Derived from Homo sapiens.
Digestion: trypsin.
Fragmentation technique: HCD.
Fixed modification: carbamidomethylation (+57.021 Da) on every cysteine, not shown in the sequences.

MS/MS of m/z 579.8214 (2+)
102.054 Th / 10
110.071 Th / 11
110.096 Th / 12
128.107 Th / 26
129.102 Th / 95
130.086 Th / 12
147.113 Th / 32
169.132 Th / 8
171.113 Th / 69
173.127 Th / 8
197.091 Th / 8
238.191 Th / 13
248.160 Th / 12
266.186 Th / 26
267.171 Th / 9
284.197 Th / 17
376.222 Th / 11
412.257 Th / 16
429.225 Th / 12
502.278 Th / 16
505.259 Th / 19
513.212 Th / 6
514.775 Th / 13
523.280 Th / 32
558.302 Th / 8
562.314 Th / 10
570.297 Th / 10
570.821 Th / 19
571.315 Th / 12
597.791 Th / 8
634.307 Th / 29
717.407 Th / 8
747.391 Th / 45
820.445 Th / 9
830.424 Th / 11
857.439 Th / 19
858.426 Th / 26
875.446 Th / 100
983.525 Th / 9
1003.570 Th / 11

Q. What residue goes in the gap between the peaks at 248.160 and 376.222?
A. The match is glutamine (Q): gap 128.062, residue mass 128.059.

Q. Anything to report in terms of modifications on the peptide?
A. Yes, specifically acetylation on the N-terminus.

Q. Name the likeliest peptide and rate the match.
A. (ac)-LKQIEEQTK [firm]

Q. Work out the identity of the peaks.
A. 102.05 immonium E, 128.11 a1, 129.10 y1-H2O, 130.09 y1-NH3, 147.11 y1, 248.16 y2, 266.19 b2-H2O, 267.17 b2-NH3, 284.20 b2, 376.22 y3, 412.26 b3, 429.23 y7-H2O++, 502.28 y8++, 505.26 y4, 570.82 prec-H2O++, 571.32 prec-NH3++, 634.31 y5, 747.39 y6, 857.44 y7-H2O, 858.43 y7-NH3, 875.45 y7

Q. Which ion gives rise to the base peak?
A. m/z: 875.446 | Ion: y7 | Description: the last 7 residues (QIEEQTK), charge 1+

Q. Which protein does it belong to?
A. Moesin (MSN, P26038), residues 351 to 359.